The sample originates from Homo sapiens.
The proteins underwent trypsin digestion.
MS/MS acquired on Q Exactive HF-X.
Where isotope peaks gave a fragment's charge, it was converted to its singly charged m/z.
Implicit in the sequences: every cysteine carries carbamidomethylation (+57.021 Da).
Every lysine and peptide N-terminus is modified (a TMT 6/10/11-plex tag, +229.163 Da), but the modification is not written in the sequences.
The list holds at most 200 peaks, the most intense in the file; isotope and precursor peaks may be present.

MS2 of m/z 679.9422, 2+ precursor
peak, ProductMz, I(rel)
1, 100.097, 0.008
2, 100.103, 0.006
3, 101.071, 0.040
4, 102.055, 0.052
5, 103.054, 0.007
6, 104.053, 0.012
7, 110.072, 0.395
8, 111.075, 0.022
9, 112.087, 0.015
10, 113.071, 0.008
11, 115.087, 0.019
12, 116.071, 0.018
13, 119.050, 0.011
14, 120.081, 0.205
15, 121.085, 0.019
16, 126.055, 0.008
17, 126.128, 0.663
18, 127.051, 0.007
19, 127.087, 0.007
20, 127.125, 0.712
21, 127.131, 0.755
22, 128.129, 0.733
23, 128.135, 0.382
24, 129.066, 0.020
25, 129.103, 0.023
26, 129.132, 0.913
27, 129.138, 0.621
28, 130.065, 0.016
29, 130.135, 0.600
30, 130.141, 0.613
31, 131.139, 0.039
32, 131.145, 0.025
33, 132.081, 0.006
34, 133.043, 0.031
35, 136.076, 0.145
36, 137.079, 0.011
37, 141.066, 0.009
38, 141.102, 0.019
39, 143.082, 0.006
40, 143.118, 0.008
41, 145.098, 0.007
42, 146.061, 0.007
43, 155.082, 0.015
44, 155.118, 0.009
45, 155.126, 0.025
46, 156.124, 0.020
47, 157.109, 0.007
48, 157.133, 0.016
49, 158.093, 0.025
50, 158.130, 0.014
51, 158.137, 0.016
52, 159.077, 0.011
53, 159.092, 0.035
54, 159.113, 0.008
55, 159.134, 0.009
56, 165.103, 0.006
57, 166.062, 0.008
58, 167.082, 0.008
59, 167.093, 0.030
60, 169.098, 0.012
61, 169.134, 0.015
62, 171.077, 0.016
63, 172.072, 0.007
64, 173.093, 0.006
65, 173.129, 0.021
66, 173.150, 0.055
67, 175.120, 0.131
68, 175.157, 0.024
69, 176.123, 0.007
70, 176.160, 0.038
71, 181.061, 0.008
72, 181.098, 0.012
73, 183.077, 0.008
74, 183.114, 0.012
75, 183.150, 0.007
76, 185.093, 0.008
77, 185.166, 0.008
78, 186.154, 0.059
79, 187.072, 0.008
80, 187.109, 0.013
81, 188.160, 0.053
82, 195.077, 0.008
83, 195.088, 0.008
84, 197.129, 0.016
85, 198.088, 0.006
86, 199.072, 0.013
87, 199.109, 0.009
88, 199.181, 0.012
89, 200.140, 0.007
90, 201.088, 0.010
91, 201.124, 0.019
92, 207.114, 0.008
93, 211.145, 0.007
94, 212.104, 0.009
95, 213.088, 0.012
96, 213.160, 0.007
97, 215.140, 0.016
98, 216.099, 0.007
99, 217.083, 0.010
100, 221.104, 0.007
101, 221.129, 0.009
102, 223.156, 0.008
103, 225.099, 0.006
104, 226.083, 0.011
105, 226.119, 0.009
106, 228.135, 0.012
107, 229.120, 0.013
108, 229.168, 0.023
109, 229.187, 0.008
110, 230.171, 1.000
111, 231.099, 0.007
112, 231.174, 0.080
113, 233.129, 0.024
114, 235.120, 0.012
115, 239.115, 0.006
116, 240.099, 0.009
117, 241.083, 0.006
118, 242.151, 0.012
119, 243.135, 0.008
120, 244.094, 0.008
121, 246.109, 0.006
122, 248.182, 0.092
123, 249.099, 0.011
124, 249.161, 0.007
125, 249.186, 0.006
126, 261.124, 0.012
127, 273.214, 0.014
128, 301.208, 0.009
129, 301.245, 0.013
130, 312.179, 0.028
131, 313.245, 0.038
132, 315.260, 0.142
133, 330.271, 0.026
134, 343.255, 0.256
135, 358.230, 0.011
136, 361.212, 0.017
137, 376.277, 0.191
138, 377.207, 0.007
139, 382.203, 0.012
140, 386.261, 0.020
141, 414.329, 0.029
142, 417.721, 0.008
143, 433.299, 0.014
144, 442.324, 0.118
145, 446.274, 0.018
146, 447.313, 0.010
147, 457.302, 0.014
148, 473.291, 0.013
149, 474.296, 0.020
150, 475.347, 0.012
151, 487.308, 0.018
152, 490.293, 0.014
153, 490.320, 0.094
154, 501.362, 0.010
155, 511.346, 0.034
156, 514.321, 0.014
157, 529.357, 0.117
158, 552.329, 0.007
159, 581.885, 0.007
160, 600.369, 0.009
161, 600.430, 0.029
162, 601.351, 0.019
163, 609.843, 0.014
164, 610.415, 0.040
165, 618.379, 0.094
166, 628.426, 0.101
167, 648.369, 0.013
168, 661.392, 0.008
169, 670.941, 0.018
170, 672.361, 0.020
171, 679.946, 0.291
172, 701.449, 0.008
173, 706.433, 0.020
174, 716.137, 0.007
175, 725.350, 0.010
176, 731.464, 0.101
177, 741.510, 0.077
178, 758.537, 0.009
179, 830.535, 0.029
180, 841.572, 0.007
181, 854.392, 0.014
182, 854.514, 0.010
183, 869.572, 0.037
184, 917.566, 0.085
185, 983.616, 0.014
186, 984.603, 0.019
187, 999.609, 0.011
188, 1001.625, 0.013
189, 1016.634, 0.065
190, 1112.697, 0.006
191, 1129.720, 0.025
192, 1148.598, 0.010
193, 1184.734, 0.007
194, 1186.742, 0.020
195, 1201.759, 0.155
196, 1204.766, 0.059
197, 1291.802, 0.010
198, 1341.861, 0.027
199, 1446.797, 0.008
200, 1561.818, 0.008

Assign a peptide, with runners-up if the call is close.
#1 LVSVLQNK [confident, 99%]

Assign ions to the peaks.
376.28 is y1, 490.32 is y2, 618.38 is y3, 731.46 is y4, 830.54 is y5, 917.57 is y6, 1016.63 is y7, 343.26 is b1, 442.32 is b2, 529.36 is b3, 628.43 is b4, 741.51 is b5, 869.57 is b6, 983.62 is b7, 473.29 is y2-NH3, 600.37 is y3-H2O, 601.35 is y3-NH3, 999.61 is y7-NH3, 511.35 is b3-H2O, 610.42 is b4-H2O, 315.26 is a1, 414.33 is a2, 501.36 is a3, 600.43 is a4, 841.57 is a6, 670.94 is precursor-H2O++, 679.95 is precursor++, 101.07 is Q immonium, 230.17 is intact tag, 126.13 is tag reporter, 127.13 is tag reporter, 127.13 is tag reporter, 128.13 is tag reporter, 128.14 is tag reporter, 129.13 is tag reporter, 129.14 is tag reporter, 130.14 is tag reporter, 130.14 is tag reporter, 131.14 is tag reporter, 131.15 is tag reporter, 231.17 is intact tag iso1

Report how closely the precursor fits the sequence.
The theoretical value, m/z 679.9422, yields a relative error of 0.0 ppm.

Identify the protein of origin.
Alanine--tRNA ligase, cytoplasmic (AARS1, P49588), residues 247 to 254.

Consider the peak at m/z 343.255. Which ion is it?
The ion b1 gives the peak at m/z 343.255; it corresponds to the first residue (L), charge 1+.